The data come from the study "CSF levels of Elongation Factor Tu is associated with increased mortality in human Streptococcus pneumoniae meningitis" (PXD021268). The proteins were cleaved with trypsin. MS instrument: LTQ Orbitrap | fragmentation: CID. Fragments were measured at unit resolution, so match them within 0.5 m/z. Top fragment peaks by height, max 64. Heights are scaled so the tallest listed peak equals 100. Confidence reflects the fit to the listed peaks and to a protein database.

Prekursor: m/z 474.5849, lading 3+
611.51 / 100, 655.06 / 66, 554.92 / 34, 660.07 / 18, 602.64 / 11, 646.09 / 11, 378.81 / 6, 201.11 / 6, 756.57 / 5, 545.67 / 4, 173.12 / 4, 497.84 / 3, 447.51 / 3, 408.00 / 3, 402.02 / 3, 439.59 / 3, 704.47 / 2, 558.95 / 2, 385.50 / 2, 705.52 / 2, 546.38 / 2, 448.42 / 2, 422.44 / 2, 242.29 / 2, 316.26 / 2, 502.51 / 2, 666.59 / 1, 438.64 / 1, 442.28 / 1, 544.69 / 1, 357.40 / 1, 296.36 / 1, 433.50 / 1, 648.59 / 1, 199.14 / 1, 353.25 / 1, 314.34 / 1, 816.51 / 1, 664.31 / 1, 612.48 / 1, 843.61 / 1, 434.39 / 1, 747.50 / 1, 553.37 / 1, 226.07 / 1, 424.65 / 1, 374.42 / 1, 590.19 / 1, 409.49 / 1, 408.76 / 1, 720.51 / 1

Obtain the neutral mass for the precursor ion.
From (m/z − 1.00728) × 3 we get 1420.733 Da.

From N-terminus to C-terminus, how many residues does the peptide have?
Length: 13 residues.

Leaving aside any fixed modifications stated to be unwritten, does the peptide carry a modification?
No.

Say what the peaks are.
m/z 173.12: a2
m/z 378.81: y7 2+
m/z 408.00: y11 3+
m/z 447.51: y8 2+
m/z 497.84: y9 2+
m/z 554.92: y10 2+
m/z 602.64: b11 2+ or y11-H2O 2+
m/z 611.51: y11 2+
m/z 646.09: y12-H2O 2+
m/z 655.06: y12 2+
m/z 756.57: y7

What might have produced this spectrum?
LSINTHPSQKPLS (high)

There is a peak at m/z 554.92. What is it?
m/z 554.92, ion y10 2+, the last 10 residues (NTHPSQKPLS), charge 2+.

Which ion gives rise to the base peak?
For m/z 611.51, the assignment is y11 2+: the last 11 residues (INTHPSQKPLS), charge 2+.

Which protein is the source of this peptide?
Complement C3 (C3, P01024), residues 409 to 421.

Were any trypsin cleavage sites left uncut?
Missed sites: 0.